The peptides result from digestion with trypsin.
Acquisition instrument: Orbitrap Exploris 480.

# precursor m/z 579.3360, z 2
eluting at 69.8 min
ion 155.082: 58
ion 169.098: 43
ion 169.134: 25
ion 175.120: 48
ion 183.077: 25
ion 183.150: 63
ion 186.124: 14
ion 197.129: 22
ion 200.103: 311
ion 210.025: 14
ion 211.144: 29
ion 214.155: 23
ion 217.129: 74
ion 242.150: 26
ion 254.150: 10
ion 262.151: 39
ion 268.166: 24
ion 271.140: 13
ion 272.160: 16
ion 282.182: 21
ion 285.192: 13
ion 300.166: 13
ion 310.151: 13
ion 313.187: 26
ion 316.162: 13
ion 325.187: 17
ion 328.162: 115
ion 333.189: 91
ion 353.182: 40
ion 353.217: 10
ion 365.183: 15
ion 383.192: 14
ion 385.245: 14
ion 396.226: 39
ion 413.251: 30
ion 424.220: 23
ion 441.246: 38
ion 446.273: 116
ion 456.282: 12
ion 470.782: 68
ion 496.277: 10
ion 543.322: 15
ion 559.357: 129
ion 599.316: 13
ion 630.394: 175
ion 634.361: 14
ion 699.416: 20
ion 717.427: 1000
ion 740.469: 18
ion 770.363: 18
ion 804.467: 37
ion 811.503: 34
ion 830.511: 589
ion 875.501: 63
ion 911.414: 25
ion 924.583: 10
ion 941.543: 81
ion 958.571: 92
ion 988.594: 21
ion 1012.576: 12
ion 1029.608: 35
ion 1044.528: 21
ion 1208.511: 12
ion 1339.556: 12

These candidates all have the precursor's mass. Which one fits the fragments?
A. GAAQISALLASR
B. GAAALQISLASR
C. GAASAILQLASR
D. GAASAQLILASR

Choose A, GAAQISALLASR.

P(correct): 0.99
Fragment ions:
- y1, 175.120
- b3, 200.103
- int(QI-CO), 214.155
- int(QI), 242.150
- int(ISA-H2O), 254.150
- y2, 262.151
- int(AAQ), 271.140
- int(ISA), 272.160
- a4, 300.166
- b4-H2O, 310.151
- int(AQI), 313.187
- y3-NH3, 316.162
- b4, 328.162
- y3, 333.189
- int(ISAL), 385.245
- a5, 413.251
- b5-NH3, 424.220
- b5, 441.246
- y4, 446.273
- y9-H2O 2+, 470.782
- y5, 559.357
- b7, 599.316
- y6, 630.394
- y7-H2O, 699.416
- y7, 717.427
- y8, 830.511
- y9-NH3, 941.543
- y9, 958.571
- y10-NH3, 1012.576
- y10, 1029.608